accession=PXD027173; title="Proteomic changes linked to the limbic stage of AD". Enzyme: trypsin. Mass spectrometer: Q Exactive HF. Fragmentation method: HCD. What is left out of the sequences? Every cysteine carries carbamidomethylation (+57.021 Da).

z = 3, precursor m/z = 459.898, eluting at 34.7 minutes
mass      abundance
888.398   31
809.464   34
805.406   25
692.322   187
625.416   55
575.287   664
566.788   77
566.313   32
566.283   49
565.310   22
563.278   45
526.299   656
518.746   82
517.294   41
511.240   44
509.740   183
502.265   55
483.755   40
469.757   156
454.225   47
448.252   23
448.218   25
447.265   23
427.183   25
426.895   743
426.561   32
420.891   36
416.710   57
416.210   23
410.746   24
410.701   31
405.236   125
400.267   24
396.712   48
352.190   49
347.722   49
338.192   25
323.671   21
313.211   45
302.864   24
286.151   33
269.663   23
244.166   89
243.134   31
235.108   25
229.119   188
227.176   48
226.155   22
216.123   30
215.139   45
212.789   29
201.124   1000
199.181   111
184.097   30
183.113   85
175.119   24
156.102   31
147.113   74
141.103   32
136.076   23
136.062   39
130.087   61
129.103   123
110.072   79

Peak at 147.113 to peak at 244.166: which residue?
Peak-to-peak difference 97.053; matches proline (P), residue mass 97.053.

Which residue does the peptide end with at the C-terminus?
K = lysine.

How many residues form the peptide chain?
The peptide is 11 residues long.

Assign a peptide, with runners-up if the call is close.
DLLEDS[+79.9663]PKRPK (prob. 99%)

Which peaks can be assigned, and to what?
129.10 -> y1-H2O+; 130.09 -> y1-NH3+; 147.11 -> y1+; 199.18 -> int(LL-CO); 201.12 -> a2+; 215.14 -> int(LE-CO); 226.16 -> y2-H2O+; 227.18 -> int(LL); 229.12 -> b2+; 243.13 -> int(LE); 244.17 -> y2+; 313.21 -> y5++; 347.72 -> y6-H3PO4++; 396.71 -> y6++; 400.27 -> y3+; 405.24 -> y7-H3PO4++; 454.23 -> y7++; 469.76 -> y8-H3PO4++; 509.74 -> y8-H2O++; 518.75 -> y8++; 526.30 -> y9-H3PO4++; 566.28 -> y9-H2O++; 575.29 -> y9++; 625.42 -> y5+; 809.46 -> y7-H3PO4+

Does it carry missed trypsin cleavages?
1: after K8.

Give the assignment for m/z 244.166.
What appears at m/z 244.166 is y2+, namely the last 2 residues (PK), charge 1+.

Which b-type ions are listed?
b2.

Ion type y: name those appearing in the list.
y1, y2, y3, y5, y6, y7, y8 and y9.